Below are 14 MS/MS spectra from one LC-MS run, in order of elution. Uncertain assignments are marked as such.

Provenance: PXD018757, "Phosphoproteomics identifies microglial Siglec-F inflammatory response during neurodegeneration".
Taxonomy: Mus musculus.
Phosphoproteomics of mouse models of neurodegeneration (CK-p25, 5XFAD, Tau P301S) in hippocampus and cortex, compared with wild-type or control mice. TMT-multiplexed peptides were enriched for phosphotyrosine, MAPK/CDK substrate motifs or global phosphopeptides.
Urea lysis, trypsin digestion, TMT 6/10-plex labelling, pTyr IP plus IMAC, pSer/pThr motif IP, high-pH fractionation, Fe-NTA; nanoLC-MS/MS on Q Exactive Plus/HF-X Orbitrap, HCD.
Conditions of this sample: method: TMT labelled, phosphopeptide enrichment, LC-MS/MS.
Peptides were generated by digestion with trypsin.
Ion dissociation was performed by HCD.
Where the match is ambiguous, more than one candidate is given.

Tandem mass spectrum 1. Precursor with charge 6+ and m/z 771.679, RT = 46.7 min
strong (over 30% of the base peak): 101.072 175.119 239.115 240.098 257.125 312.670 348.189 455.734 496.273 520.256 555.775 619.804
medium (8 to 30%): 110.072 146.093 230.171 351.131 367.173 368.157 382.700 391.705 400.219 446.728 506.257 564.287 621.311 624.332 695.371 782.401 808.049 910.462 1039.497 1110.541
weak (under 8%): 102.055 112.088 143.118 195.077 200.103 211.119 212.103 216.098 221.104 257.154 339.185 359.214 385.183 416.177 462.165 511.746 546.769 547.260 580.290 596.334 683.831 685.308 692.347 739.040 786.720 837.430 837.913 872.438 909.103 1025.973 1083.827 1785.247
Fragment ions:
175.119  y1
685.308  y5
359.214  b1
496.273  b2
624.332  b3
312.670  b3++
695.371  b4
348.189  b4++
782.401  b5
391.705  b5++
910.462  b6
455.734  b6++
1039.497  b7
520.256  b7++
1110.541  b8
555.775  b8++
619.804  b9++
683.831  b10++
621.311  y5-CH4SO
339.185  b4-H2O++
382.700  b5-H2O++
446.728  b6-H2O++
511.746  b7-NH3++
546.769  b8-H2O++
547.260  b8-NH3++
596.334  a3
200.103  int(QA)
216.098  int(SQ)
257.125  int(QQ)
385.183  int(QQQ)
416.177  int(ASQE)
101.072  immonium Q
102.055  immonium E
110.072  immonium H
112.088  immonium R-NH3
230.171  intact tag
Sequence: (tmt)-EHQASQEAQQQQQQQGLSDQDS(ph)PDEK(tmt)ERS(ph)PEM(ox)HR with an M+1 precursor, 0.40 or (tmt)-EHQASQEAQQQQQQQGLS(ph)DQDS(ph)PDEK(tmt)ERSPEM(ox)HR with an M+1 precursor, 0.20 or (tmt)-EHQASQEAQQQQQQQGLS(ph)DQDSPDEK(tmt)ERS(ph)PEM(ox)HR with an M+1 precursor, 0.15
Positional isomers that this scan does not fully resolve.

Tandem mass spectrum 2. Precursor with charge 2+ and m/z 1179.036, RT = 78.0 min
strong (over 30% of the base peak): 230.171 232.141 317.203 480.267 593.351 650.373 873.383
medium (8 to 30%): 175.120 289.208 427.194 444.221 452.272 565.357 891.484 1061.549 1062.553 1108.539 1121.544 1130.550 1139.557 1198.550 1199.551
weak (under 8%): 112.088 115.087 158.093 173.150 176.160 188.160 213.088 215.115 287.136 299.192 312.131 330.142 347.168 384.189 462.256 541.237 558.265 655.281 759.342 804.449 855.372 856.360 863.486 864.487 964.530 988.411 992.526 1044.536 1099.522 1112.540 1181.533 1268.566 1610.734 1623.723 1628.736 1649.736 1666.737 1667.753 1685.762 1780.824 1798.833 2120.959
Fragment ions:
175.120  y1
232.141  y2
347.168  y3
444.221  y4
558.265  y5
317.203  b1
480.267  b2
593.351  b3
650.373  b4
804.449  b6
891.484  b7
992.526  b8
1685.762  b14
158.093  y1-NH3
215.115  y2-NH3
330.142  y3-NH3
427.194  y4-NH3
541.237  y5-NH3
655.281  y6-NH3
855.372  y8-H3PO4
1666.737  y17-H3PO4
462.256  b2-H2O
1061.549  b9-H2O
1667.753  b14-H2O
289.208  a1
452.272  a2
565.357  a3
863.486  a7
964.530  a8
213.088  int(PN(deam))
112.088  immonium R-NH3
230.171  intact tag
864.487  a7 isotope
1062.553  b9-H2O isotope
Sequence: (tmt)-SYLGPGSTSPLDNS(ph)NNPN(deam)GR, 0.90
Modified residues: a TMT 6/10/11-plex tag on the N-terminus, phosphorylation on S14 and deamidation on N18
Formula: C92[13C]4H151N27[15N]O39P
Protein: Sodium-dependent neutral amino acid transporter SLC6A17 (Slc6a17, Q8BJI1)

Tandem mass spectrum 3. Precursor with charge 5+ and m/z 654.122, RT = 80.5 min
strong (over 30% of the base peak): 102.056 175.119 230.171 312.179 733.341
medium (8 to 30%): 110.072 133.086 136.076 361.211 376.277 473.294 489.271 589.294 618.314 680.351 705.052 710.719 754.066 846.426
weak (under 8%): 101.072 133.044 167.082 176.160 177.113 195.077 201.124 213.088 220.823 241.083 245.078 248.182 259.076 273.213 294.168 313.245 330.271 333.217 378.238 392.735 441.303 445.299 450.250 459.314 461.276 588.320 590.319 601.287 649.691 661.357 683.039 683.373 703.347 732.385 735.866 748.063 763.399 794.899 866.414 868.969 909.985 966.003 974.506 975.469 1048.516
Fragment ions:
175.119  y1
312.179  y2
392.735  y4++
450.250  y5++
589.294  y7++
361.211  b1
489.271  b2
618.314  b3
733.341  b4
846.426  b5
975.469  b6
294.168  y2-H2O
680.351  y9-H2O++
794.899  y11-H3PO4++
601.287  b3-NH3
333.217  a1
461.276  a2
590.319  a3
201.124  int(SI)
245.078  int(ED)
441.303  int(TK(tmt)-H2O)
445.299  int(DK(tmt)-CO)
459.314  int(TK(tmt))
473.294  int(DK(tmt))
588.320  int(DDK(tmt))
703.347  int(DDK(tmt)N(deam))
101.072  immonium Q
102.056  immonium E
110.072  immonium H
136.076  immonium Y
230.171  intact tag
Sequence: (tmt)-MQEDIEM(ox)TK(tmt)T(ph)QSIYDDK(tmt)N(deam)HR, 0.90
Modified residues: a TMT 6/10/11-plex tag on the N-terminus, oxidation on M7, a TMT 6/10/11-plex tag on K9, phosphorylation on T10, a TMT 6/10/11-plex tag on K17 and deamidation on N18
Formula: C126[13C]12H224N32[15N]3O49PS2

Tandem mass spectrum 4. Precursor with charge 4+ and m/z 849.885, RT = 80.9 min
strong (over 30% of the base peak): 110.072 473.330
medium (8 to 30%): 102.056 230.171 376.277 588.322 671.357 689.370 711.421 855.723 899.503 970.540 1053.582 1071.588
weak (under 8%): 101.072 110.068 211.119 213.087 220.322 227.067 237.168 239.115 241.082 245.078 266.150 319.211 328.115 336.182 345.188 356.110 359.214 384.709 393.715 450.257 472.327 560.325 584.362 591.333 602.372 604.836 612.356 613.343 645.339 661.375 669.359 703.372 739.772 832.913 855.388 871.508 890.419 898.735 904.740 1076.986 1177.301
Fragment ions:
376.277  y1
473.330  y2
237.168  y2++
689.370  y12++
359.214  b1
102.056  immonium E
230.171  intact tag
Sequence: (tmt)-EDDAFSESGEMEGFNSGLNSGGSTNSSPK(tmt) with an M+1 precursor, 0.15 or (tmt)-EDDAFSESGEMEGFNSGLN(deam)SGGSTNSSPK(tmt), 0.10 or (tmt)-EDDAFSESGEMEGFN(deam)SGLNSGGSTNSSPK(tmt), 0.10 or (tmt)-EDDAFSESGEMEGFNSGLNSGGSTN(deam)SSPK(tmt), 0.05
The 1 Da shift has two readings: isotope or deamidation.

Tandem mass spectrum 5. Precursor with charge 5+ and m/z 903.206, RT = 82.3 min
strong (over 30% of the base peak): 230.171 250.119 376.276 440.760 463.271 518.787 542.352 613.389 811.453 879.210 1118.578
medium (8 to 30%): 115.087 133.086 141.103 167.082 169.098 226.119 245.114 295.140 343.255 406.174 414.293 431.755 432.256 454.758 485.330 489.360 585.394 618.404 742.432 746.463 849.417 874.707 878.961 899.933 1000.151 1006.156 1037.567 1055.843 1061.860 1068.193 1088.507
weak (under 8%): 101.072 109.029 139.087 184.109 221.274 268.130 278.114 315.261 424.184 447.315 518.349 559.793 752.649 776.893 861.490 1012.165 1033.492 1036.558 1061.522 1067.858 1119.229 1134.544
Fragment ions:
376.276  y1
489.360  y2
618.404  y3
746.463  y4
861.490  y5
1118.578  y7
559.793  y7++
343.255  b1
414.293  b2
485.330  b3
542.352  b4
613.389  b5
742.432  b6
1134.544  b9
811.453  b7-H3PO4
1036.558  b9-H3PO4
315.261  a1
585.394  a5
101.072  immonium Q
230.171  intact tag
Sequence: (tmt)-LAAGAES(ph)PQPASGNS(ph)PSEDDRSK(tmt)SAPTS(ph)PC(cam)DQELK(tmt), 0.25 or (tmt)-LAAGAES(ph)PQPASGNSPSEDDRSK(tmt)S(ph)APTS(ph)PC(cam)DQELK(tmt), 0.05 or (tmt)-LAAGAES(ph)PQPAS(ph)GNSPSEDDRSK(tmt)SAPTS(ph)PC(cam)DQELK(tmt), 0.05 or (tmt)-LAAGAES(ph)PQPASGNSPSEDDRS(ph)K(tmt)SAPTS(ph)PC(cam)DQELK(tmt), 0.05
Positional isomers that this scan does not fully resolve.

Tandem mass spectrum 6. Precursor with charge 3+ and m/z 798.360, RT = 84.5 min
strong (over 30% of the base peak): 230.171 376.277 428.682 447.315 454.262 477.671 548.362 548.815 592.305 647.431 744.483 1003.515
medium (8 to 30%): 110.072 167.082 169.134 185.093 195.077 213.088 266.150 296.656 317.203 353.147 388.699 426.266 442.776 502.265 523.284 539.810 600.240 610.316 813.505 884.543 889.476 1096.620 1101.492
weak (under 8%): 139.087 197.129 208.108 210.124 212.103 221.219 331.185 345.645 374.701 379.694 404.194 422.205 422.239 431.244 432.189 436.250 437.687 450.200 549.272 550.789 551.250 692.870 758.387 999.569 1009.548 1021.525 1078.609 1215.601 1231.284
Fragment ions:
376.277  y1
447.315  y2
548.362  y3
647.431  y4
744.483  y5
549.272  y8++
317.203  b1
454.262  b2
600.240  b8++
813.505  y6-H3PO4
884.543  y7-H3PO4
442.776  y7-H3PO4++
999.569  y8-H3PO4
1096.620  y9-H3PO4
548.815  y9-H3PO4++
436.250  b2-H2O
523.284  b3-H2O
610.316  b4-H3PO4
345.645  b4-H2O++
437.687  b6-H3PO4++
477.671  b6-H2O++
1101.492  b8-H3PO4
551.250  b8-H3PO4++
426.266  a2
169.134  int(PV-CO)
185.093  int(PD-CO)
197.129  int(PV)
212.103  int(NP)
213.088  int(PD)
110.072  immonium H
230.171  intact tag
Sequence: (tmt)-SHSS(ph)PS(ph)LNPDAS(ph)PVTAK(tmt), 0.55 or (tmt)-SHS(ph)S(ph)PSLNPDAS(ph)PVTAK(tmt), 0.20 or (tmt)-SHS(ph)SPS(ph)LNPDAS(ph)PVTAK(tmt), 0.20
Positional isomers that this scan does not fully resolve.
Protein: PH and SEC7 domain-containing protein 3 (Psd3, Q2PFD7)

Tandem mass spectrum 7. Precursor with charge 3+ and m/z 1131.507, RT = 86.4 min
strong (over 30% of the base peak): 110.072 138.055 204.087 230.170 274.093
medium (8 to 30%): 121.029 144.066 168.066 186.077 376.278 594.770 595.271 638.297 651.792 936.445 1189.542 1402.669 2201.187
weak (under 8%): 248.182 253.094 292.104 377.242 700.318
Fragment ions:
376.278  y1
377.242  b1
936.445  b6
594.770  b8++
651.792  b9++
700.318  b10++
110.072  immonium H
230.170  intact tag
595.271  b8++ isotope
Sequence: (tmt)-FVENGC(cam)HDNPTLDVASDSQS(ph)EM(ox)QEK(tmt) with an M+1 precursor, 0.25 or (tmt)-FVENGC(cam)HDNPTLDVASDS(ph)QSEM(ox)QEK(tmt) with an M+1 precursor, 0.25 or (tmt)-FVENGC(cam)HDNPTLDVAS(ph)DSQSEM(ox)QEK(tmt) with an M+1 precursor, 0.25 or (tmt)-FVENGC(cam)HDNPT(ph)LDVASDSQSEM(ox)QEK(tmt) with an M+1 precursor, 0.15
Positional isomers that this scan does not fully resolve.
Protein: Podocalyxin-like protein 2 (Podxl2, Q8CAE9)

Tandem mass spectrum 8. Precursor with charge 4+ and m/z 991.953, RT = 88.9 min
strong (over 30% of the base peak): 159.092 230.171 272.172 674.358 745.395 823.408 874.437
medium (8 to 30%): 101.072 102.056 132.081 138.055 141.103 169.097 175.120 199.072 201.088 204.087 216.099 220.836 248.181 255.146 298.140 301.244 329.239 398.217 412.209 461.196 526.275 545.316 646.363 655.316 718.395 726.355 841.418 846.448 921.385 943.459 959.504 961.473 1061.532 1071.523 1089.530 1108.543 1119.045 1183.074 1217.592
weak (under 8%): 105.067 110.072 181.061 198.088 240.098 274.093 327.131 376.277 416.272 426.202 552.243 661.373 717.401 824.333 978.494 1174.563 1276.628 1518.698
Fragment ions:
175.120  y1
272.172  y2
824.333  y7
921.385  y8
461.196  y8++
329.239  b1
416.272  b2
545.316  b3
674.358  b4
745.395  b5
874.437  b6
961.473  b7
1089.530  b8
1217.592  b9
1518.698  b11
255.146  y2-NH3
398.217  y4-H3PO4
526.275  y5-H3PO4
655.316  y6-H3PO4
726.355  y7-H3PO4
823.408  y8-H3PO4
412.209  y8-H3PO4++
1108.543  y11-H3PO4
1174.563  y20-H3PO4++
943.459  b7-H2O
1071.523  b8-H2O
301.244  a1
646.363  a4
717.401  a5
846.448  a6
1061.532  a8
141.103  int(PA-CO)
169.097  int(PA)
198.088  int(SQ-H2O)
201.088  int(EA)
216.099  int(SQ)
298.140  int(PAE)
426.202  int(PAEQ)
101.072  immonium Q
102.056  immonium E
159.092  immonium W
230.171  intact tag
Sequence: (tmt)-VSEEAESQQWDT(ph)SK(tmt)GDQVSQN(deam)GLPAEQGS(ph)PR with an M+1 precursor, 0.80

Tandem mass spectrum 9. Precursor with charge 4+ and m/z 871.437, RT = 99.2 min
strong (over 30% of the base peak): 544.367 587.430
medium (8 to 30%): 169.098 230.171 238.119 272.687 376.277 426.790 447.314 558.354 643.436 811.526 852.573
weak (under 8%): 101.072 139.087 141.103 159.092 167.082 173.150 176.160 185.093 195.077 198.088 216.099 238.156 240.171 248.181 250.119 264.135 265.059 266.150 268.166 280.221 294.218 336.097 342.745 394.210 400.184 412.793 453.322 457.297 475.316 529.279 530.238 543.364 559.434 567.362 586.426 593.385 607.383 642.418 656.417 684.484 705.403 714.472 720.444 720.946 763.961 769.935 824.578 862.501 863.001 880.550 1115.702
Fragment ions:
376.277  y1
447.314  y2
544.367  y3
272.687  y3++
643.436  y4
714.472  y5
811.526  y6
587.430  b1
294.218  b1++
684.484  b2
342.745  b2++
852.573  b4
426.790  b4++
475.316  b5++
705.403  b9++
880.550  y7-H3PO4
1115.702  b7-H3PO4
558.354  b7-H3PO4++
656.417  b9-H3PO4++
720.444  b10-H3PO4++
763.961  b11-H3PO4++
559.434  a1
824.578  a4
141.103  int(PA-CO)
167.082  int(PS-H2O)
169.098  int(PA)
185.093  int(PS)
198.088  int(QS-H2O)
216.099  int(QS)
265.059  int(PS(ph))
266.150  int(PPA)
268.166  int(PAV)
336.097  int(S(ph)PA)
400.184  int(PSTN)
101.072  immonium Q
159.092  immonium W
230.171  intact tag
720.946  b10-H3PO4++ isotope
Sequence: (tmt)-K(tmt)PPAPPS(ph)PVQSQS(ph)PSTNWS(ph)PAVPAK(tmt), 0.60 or (tmt)-K(tmt)PPAPPS(ph)PVQSQSPS(ph)TNWS(ph)PAVPAK(tmt), 0.15 or (tmt)-K(tmt)PPAPPS(ph)PVQSQSPST(ph)NWS(ph)PAVPAK(tmt), 0.10
Positional isomers that this scan does not fully resolve.
Protein: Serine/arginine repetitive matrix protein 1 (Srrm1, Q52KI8)

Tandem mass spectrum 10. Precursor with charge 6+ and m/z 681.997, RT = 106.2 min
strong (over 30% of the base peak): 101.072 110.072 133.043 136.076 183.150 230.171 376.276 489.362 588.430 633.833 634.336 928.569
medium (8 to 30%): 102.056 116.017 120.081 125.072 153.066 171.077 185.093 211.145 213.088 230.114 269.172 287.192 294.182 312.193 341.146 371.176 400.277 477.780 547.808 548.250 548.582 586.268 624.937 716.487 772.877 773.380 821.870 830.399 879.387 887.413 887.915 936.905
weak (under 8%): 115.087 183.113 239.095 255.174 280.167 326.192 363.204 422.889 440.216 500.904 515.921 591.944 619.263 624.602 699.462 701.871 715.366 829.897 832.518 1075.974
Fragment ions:
376.276  y1
489.362  y2
588.430  y3
716.487  y4
928.569  y6
287.192  b1
400.277  b2
269.172  b3++
326.192  b4++
477.780  b6++
821.870  b12++
548.250  b12+++
586.268  b13+++
624.602  b14+++
699.462  y4-NH3
547.808  b8-H3PO4++
633.833  b10-H3PO4++
715.366  b11-H3PO4++
772.877  b12-H3PO4++
829.897  b13-H3PO4++
887.413  b14-H3PO4++
183.150  int(PI-CO)
185.093  int(PD-CO)
211.145  int(PI)
213.088  int(PD)
230.114  int(TQ)
294.182  int(PIT-H2O)
312.193  int(PIT)
341.146  int(QPD)
371.176  int(PLC(cam))
440.216  int(PDQV)
101.072  immonium Q
110.072  immonium H
120.081  immonium F
133.043  immonium C(cam)
136.076  immonium Y
230.171  intact tag
548.582  b12+++ isotope
624.937  b14+++ isotope
634.336  b10-H3PO4++ isotope
773.380  b12-H3PO4++ isotope
830.399  b13-H3PO4++ isotope
887.915  b14-H3PO4++ isotope
Sequence: (tmt)-GIHNFRAS(ph)GDYDNDC(cam)TNPITPLC(cam)TQPDQVIK(tmt) with an M+2 precursor, 0.70 or (tmt)-GIHNFRAS(ph)GDYDNDC(cam)TN(deam)PITPLC(cam)TQPDQVIK(tmt) with an M+1 precursor, 0.15 or (tmt)-GIHNFRAS(ph)GDYDN(deam)DC(cam)TNPITPLC(cam)TQPDQVIK(tmt) with an M+1 precursor, 0.10
The 1 Da shift has two readings: isotope or deamidation.
Protein: WD repeat-containing protein 48 (Wdr48, Q8BH57)

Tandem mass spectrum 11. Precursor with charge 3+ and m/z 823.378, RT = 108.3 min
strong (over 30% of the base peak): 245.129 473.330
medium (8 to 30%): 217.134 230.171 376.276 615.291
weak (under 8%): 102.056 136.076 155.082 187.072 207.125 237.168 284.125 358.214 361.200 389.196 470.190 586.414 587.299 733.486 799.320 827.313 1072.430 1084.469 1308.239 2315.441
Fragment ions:
376.276  y1
473.330  y2
237.168  y2++
230.171  intact tag
Sequence: (tmt)-NISNM(ox)SNMNSSRMDS(ph)PK(tmt) with an M+1 precursor, 0.25

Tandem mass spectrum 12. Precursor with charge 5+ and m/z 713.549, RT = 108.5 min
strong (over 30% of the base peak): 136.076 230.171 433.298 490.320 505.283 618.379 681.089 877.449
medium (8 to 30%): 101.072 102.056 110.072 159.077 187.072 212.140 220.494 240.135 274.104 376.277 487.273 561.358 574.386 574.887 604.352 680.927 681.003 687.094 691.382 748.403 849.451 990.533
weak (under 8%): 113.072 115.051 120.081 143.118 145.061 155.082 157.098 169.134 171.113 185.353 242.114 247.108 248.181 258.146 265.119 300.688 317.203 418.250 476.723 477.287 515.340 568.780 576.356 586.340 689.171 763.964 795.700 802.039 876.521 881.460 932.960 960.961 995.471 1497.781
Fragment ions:
376.277  y1
433.298  y2
490.320  y3
561.358  y4
618.379  y5
317.203  b1
418.250  b2
505.283  b3
604.352  b4
691.382  b5
748.403  b6
877.449  b7
990.533  b8
487.273  b3-H2O
586.340  b4-H2O
995.471  b17-NH3++
477.287  a3
576.356  a4
849.451  a7
115.051  int(GG)
143.118  int(AV-CO)
145.061  int(SG)
157.098  int(VG)
159.077  int(GE-CO)
171.113  int(AV)
187.072  int(GE)
247.108  int(YT-H2O)
265.119  int(YT)
274.104  int(SGE)
101.072  immonium Q
102.056  immonium E
110.072  immonium H
136.076  immonium Y
230.171  intact tag
Sequence: (tmt)-STSVSGEIYTLEHNDGSQSDTAVGT(ph)VGAGGK(tmt) with an M+1 precursor, 0.15 or (tmt)-STSVSGEIYTLEHNDGS(ph)QSDTAVGTVGAGGK(tmt) with an M+1 precursor, 0.15 or (tmt)-STSVSGEIYTLEHNDGSQS(ph)DTAVGTVGAGGK(tmt) with an M+1 precursor, 0.15 or (tmt)-STSVSGEIYT(ph)LEHNDGSQSDTAVGTVGAGGK(tmt) with an M+1 precursor, 0.15
Positional isomers that this scan does not fully resolve.

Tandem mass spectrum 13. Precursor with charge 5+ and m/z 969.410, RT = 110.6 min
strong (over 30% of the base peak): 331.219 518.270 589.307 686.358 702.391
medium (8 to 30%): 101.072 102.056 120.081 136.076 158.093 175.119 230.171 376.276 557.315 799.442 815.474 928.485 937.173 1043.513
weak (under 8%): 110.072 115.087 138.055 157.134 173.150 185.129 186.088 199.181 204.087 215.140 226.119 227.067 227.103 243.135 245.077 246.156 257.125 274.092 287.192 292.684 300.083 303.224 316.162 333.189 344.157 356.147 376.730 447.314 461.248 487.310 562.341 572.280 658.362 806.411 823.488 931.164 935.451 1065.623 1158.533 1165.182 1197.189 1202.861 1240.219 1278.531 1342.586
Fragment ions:
175.119  y1
246.156  y2
333.189  y3
461.248  y4
518.270  y5
589.307  y6
702.391  y7
815.474  y8
331.219  b1
557.315  b3
686.358  b4
799.442  b5
928.485  b6
1043.513  b7
1158.533  b8
158.093  y1-NH3
316.162  y3-NH3
572.280  y6-NH3
1342.586  b10-H3PO4
303.224  a1
658.362  a4
157.134  int(IA-CO)
185.129  int(IA)
186.088  int(GQ)
215.140  int(EL-CO)
227.067  int(ED-H2O)
227.103  int(PE)
243.135  int(EL)
245.077  int(ED)
257.125  int(AGQ)
344.157  int(AGQS)
356.147  int(PEE)
101.072  immonium Q
102.056  immonium E
120.081  immonium F
136.076  immonium Y
230.171  intact tag
Sequence: (tmt)-TPEELEDDS(ph)DFEQEDYDVRS(ph)RTS(ph)VQTEDDQLIAGQSAR, 0.10 or (tmt)-TPEELEDDS(ph)DFEQEDYDVRSRTS(ph)VQT(ph)EDDQLIAGQSAR, 0.10 or (tmt)-TPEELEDDS(ph)DFEQEDYDVRS(ph)RTSVQT(ph)EDDQLIAGQSAR, 0.10 or (tmt)-TPEELEDDS(ph)DFEQEDYDVRSRT(ph)S(ph)VQTEDDQLIAGQSAR, 0.05
Positional isomers that this scan does not fully resolve.

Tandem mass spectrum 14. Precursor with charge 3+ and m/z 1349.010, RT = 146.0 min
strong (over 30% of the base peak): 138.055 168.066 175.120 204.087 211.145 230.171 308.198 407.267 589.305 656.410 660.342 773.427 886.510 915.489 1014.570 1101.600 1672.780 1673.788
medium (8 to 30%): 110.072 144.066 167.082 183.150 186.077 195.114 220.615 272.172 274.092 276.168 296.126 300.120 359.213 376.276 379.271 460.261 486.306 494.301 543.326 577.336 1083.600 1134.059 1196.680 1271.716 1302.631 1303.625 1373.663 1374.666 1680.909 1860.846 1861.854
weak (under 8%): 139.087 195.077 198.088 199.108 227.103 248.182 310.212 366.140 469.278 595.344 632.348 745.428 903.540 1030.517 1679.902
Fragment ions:
175.120  y1
276.168  y2
486.306  y4
543.326  y5
656.410  y6
915.489  y9
1030.517  y10
1302.631  y13
1373.663  y14
1672.780  y17
1860.846  y19
1134.059  y23++
359.213  b1
460.261  b2
589.305  b3
660.342  b4
773.427  b5
886.510  b6
1014.570  b7
1101.600  b8
1271.716  b10
469.278  y4-NH3
1083.600  b8-H2O
1196.680  b9-H2O
1679.902  b14-H3PO4
632.348  a4
745.428  a5
183.150  int(PL-CO)
195.114  int(PP)
199.108  int(TP)
211.145  int(PL)
227.103  int(PE)
300.120  int(PSD)
308.198  int(PPL)
310.212  int(PLV)
407.267  int(PPLV)
494.301  int(PPLVS)
595.344  int(PPLVST)
230.171  intact tag
1303.625  y13 isotope
1374.666  y14 isotope
1673.788  y17 isotope
1680.909  b14-H3PO4 isotope
1861.854  y19 isotope
Sequence: (tmt)-ETEALLQSIGIS(ph)PEPPLVSTPSDAGSQDSGDLGPLTR with an M+1 precursor, 0.98
Modified residues: a TMT 6/10/11-plex tag on the N-terminus and phosphorylation on S12
Formula: C167[13C]4H281N43[15N]O66P
Protein: Cytoplasmic dynein 1 intermediate chain 1 (Dync1i1, Q3TYJ3)